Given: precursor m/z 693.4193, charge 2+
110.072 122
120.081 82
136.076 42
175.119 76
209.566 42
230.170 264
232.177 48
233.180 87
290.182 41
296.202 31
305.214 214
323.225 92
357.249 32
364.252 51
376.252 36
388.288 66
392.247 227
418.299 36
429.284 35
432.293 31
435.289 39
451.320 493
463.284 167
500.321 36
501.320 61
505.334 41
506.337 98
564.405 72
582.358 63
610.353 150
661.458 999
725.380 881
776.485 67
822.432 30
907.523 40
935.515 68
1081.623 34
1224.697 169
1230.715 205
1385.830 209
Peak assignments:
y1 +K[TMTpro]	451.320
y2 +L	564.405
y3 +P	661.458
y4 +D	776.485
b1 +[TMTpro]-S	392.247
b2 +A	463.284
b3 +F	610.353
b4 +D	725.380
b5 +P	822.432
b6 +L	935.515
a1	364.252
a2	435.289
a3	582.358
a6	907.523
prec	1385.830
F immonium	120.081
whole tag	305.214
Best hit: [TMTpro]-SAFDPLK[TMTpro] [almost certain]
Mass error: +2.1 ppm | Share of listed intensity explained: 69% | Cleavages seen: 6 of 6 | Source protein: Protein TFG (TFG, Q92734) | Residues: 166-172 | Neutral mass: 1384.824 Da

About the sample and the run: Sample: Homo sapiens. Protease: trypsin. Mass spectrometer used: Q Exactive HF-X. Processing: isotope clusters collapsed and converted to charge 1; other peaks left as measured.